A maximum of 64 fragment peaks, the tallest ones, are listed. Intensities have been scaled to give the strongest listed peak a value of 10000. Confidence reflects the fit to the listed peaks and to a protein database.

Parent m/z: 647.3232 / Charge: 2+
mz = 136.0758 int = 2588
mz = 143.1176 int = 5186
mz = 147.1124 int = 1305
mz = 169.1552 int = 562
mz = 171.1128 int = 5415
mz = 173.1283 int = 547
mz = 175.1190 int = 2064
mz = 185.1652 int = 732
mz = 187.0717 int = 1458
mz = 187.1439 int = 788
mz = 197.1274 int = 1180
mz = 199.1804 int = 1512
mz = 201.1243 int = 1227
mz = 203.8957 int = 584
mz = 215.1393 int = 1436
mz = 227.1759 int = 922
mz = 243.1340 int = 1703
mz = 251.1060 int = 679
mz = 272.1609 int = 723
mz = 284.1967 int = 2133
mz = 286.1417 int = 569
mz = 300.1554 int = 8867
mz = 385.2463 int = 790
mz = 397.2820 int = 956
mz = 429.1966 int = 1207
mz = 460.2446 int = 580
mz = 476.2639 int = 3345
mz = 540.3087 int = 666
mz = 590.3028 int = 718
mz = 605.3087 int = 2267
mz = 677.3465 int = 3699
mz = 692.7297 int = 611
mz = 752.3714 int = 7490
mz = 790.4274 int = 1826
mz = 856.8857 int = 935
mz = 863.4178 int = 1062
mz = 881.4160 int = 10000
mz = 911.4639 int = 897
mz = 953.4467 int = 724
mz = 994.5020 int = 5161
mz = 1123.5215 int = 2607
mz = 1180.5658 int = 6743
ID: IGEIEFEGLMR
Certainty: probable
Not ruled out: none close
Modifications: none | Molecular formula: C57H92N14O18S | Calculated monoisotopic mass: 1292.6435 Da | Explained intensity: 67% | Backbone bonds with an ion: 8 of 10 | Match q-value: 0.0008
Matched peaks: 881.4160 -> y7, 300.1554 -> b3, 752.3714 -> y6, 1180.5658 -> y10, 171.1128 -> b2, 143.1176 -> a2, 994.5020 -> y8, 476.2639 -> y4, 605.3087 -> y5, 175.1190 -> y1, 243.1340 -> int. EI, 187.0717 -> int. GE, 215.1393 -> int. EI-CO, 429.1966 -> int. GEIE, 272.1609 -> a3

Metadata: The sample is from Cricetulus griseus. Experimental condition: strain: CHO-K1 (monoclonal antibody producing); material: cells; medium: SFM-II; treatment: 37 °C (no shift). The digest was prepared with trypsin. Mass spectrometer Orbitrap Eclipse, fragmentation HCD.